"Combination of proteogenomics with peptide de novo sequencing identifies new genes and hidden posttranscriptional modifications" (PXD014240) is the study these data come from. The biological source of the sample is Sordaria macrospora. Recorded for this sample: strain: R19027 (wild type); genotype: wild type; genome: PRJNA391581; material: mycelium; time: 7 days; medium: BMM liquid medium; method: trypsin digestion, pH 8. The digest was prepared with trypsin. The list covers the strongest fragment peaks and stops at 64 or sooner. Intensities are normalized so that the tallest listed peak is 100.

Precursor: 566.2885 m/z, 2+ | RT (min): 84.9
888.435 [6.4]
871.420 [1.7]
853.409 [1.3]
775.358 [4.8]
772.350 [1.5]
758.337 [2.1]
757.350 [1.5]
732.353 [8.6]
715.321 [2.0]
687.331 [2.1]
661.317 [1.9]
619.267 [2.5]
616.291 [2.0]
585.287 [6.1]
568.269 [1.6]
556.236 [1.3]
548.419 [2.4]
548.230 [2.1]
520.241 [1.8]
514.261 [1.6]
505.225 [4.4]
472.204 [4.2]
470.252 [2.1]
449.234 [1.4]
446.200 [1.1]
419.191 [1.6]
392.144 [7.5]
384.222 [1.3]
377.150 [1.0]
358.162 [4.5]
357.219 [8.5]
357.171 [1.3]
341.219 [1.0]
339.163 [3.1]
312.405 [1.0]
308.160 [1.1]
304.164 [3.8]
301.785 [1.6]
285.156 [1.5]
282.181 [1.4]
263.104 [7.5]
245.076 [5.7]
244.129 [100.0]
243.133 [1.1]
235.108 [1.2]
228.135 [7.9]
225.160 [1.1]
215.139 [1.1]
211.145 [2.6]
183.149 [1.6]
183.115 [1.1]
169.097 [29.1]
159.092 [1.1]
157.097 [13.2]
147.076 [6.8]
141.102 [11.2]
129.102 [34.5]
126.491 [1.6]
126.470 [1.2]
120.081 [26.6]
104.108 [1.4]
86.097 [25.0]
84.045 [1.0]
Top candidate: GVFDELNLPAG [confident]
Theoretical neutral mass: 1130.5608 Da
Precursor mass error: +1.5 ppm
Intensity explained: 83%
Peptide ends: one end was not made by the enzyme
Stretches of unproven order: G1-V2, A10-G11
Peak labels:
84.05,imm(E-H2O)
86.10,imm(L/I)
120.08,imm(F)
129.10,a2
141.10,internal-PA-CO
147.08,y2
157.10,b2
169.10,internal-PA
183.15,internal-LP-CO
211.15,internal-LP
215.14,internal-EL-CO
228.14,internal-LN
235.11,internal-FD-CO
243.13,internal-EL
244.13,y3
245.08,internal-DE
263.10,internal-FD
282.18,internal-LPA
304.16,b3
341.22,internal-LNL
358.16,internal-DEL
392.14,internal-FDE
419.19,b4
472.20,internal-DELN
505.23,internal-FDEL
520.24,a5
548.23,b5
661.32,b6
757.35,b7-H2O
758.34,b7-NH3
775.36,b7
871.42,b8-NH3
888.44,b8